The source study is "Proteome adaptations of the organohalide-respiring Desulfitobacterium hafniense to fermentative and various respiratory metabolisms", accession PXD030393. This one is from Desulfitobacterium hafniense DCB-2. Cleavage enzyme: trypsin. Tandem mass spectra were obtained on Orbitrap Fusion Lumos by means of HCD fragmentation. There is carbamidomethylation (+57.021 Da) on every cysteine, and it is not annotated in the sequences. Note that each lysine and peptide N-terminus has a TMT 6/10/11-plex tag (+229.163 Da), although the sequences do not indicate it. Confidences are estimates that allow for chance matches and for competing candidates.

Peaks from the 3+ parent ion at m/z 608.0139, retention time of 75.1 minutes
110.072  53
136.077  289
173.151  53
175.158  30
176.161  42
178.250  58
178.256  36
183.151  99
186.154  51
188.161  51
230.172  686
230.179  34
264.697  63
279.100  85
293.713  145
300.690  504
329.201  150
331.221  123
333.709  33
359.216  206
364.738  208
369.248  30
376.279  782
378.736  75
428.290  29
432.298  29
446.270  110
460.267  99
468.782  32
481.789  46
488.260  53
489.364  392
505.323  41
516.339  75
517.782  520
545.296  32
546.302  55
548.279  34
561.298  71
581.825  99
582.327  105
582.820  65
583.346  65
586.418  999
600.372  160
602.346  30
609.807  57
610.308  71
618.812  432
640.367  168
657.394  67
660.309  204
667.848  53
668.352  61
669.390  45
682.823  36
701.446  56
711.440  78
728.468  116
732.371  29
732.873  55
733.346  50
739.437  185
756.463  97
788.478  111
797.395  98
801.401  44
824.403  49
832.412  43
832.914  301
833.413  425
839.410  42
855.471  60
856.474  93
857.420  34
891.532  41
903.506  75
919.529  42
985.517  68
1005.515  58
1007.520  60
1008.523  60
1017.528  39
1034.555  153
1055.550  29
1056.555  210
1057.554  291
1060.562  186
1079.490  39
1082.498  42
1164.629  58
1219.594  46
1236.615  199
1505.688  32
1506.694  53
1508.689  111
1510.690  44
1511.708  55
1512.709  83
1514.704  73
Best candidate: RVDGVYDSDPLK
Estimated confidence: near certain, 99%
Mods: only the fixed ones
Monoisotopic mass: 1821.0038 Da
Precursor error: +8.8 ppm
Share of listed intensity explained: 57%
Backbone bonds with an ion: 9 of 11
Protein match: Uridylate kinase (pyrH, Q24UF9)
Measured neutral mass: 1821.020 Da
Order taken from the database: R1-D3
Labelled peaks:
376.279 y1
489.364 y2
586.418 y3
293.713 y3(2+)
701.446 y4
788.478 y5
903.506 y6
600.372 b3
300.690 b3(2+)
657.394 b4
329.201 b4(2+)
756.463 b5
378.736 b5(2+)
919.529 b6
460.267 b6(2+)
1034.555 b7
517.782 b7(2+)
561.298 b8(2+)
1236.615 b9
618.812 b9(2+)
583.346 b3-17
640.367 b4-17
739.437 b5-17
1017.528 b7-17
1219.594 b9-17
609.807 b9-18(2+)
728.468 a5
891.532 a6
279.100 int YD
136.077 immonium Y
230.172 tag ion
610.308 b9-18(2+) 13C